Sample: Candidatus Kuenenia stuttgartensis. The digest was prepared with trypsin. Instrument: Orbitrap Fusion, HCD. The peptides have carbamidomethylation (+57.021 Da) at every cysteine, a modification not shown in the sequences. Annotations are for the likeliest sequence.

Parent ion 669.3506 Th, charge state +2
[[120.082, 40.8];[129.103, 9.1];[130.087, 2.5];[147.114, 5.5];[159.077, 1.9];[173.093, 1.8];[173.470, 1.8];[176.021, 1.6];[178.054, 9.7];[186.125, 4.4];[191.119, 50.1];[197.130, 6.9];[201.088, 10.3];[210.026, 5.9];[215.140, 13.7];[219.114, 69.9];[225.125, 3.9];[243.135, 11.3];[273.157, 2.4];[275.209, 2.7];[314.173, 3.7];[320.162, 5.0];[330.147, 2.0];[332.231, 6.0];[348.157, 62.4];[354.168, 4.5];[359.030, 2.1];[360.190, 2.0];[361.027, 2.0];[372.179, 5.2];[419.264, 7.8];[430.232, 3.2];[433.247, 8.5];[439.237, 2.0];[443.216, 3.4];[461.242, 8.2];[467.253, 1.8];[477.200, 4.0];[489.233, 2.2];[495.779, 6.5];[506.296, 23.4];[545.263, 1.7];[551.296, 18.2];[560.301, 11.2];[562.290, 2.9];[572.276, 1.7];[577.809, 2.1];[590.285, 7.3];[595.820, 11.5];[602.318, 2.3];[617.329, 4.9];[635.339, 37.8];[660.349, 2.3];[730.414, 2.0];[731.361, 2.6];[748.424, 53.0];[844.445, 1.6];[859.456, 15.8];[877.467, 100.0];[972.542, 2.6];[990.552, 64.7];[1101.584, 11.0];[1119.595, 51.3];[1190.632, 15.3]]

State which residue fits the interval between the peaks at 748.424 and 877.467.
The spacing comes out at 129.043. That corresponds to glutamate (E), residue mass 129.043.

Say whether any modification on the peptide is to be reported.
None.

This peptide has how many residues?
Peptide length = 12 residues.

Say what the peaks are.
[(147.11, "y1"), (275.21, "y2"), (332.23, "y3"), (419.26, "y4"), (506.30, "y5"), (635.34, "y6"), (748.42, "y7"), (877.47, "y8"), (439.24, "y8(2+)"), (990.55, "y9"), (495.78, "y9(2+)"), (1119.60, "y10"), (560.30, "y10(2+)"), (1190.63, "y11"), (595.82, "y11(2+)"), (219.11, "b2"), (348.16, "b3"), (461.24, "b4"), (590.29, "b5"), (129.10, "y1-18"), (130.09, "y1-17"), (617.33, "y6-18"), (730.41, "y7-18"), (859.46, "y8-18"), (430.23, "y8-18(2+)"), (972.54, "y9-18"), (1101.58, "y10-18"), (551.30, "y10-18(2+)"), (330.15, "b3-18"), (572.28, "b5-18"), (191.12, "a2"), (320.16, "a3"), (433.25, "a4"), (562.29, "a5"), (660.35, "p-18(2+)"), (173.09, "internal AE-28"), (186.13, "internal GK"), (201.09, "internal AE"), (215.14, "internal EI-28"), (225.13, "internal EI-18"), (243.14, "internal EI"), (273.16, "internal SGK"), (314.17, "internal AEI"), (354.17, "internal EIE-18"), (360.19, "internal SSGK"), (372.18, "internal EIE"), (443.22, "internal AEIE"), (120.08, "immonium F")]

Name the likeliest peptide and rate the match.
{"FAEIEIESSGKK": "very strong"}

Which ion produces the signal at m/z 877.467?
Ion: y8. m/z: 877.467. Corresponds to the last 8 residues (EIESSGKK), charge 1+.

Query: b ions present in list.
b2, b3, b4 and b5.

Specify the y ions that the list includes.
y1, y2, y3, y4, y5, y6, y7, y8, y9, y10 and y11.

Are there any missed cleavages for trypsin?
1, on the C-terminal side of K11.